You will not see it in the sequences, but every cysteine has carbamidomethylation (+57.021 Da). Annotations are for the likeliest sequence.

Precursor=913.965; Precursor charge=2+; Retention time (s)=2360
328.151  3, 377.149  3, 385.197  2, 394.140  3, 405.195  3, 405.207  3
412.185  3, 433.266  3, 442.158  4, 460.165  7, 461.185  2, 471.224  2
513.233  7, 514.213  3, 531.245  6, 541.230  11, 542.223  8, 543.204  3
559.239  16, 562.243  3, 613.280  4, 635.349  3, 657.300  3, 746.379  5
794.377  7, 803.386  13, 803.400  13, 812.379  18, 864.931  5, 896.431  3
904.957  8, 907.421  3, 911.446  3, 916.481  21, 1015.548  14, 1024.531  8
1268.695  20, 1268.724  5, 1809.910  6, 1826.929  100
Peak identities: 405.195 is y3, 746.379 is y6, 803.400 is y7, 916.481 is y8, 1015.548 is y9, 1268.695 is y12, 559.239 is b6, 812.379 is b9, 911.446 is b10, 1024.531 is b11, 412.185 is b5-H2O, 541.230 is b6-H2O, 794.377 is b9-H2O, 904.957 is prec-H2O 2+, 1826.929 is prec, 328.151 is int(TEP), 471.224 is int(PMIE)
Shortlist:
* VGN[Deamidated]GTEPGVVIGPMIEEK | fairly high
Modifications: deamidation on N3; Formula: C79H131N19O28S; Share of listed intensity explained: 72%; Cleavages seen: 6 of 17; Source protein: GabD, succinate-semialdehyde dehydrogenase (gabD, Q57BN6); Taxon: Brucella abortus; Precursor neutral mass: 1825.915 Da; Order not shown by the fragments: V1-E6, P7-V9, P13-I15, E16-K18

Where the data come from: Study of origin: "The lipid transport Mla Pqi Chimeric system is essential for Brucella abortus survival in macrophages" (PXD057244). Species of origin: Brucella abortus. Sample details: material: cell lysate; extract: Strep-tag affinity pull-down of MpcA (MagStrep XT beads). Enzymatic digestion was performed using trypsin. Acquisition was done on timsTOF Pro.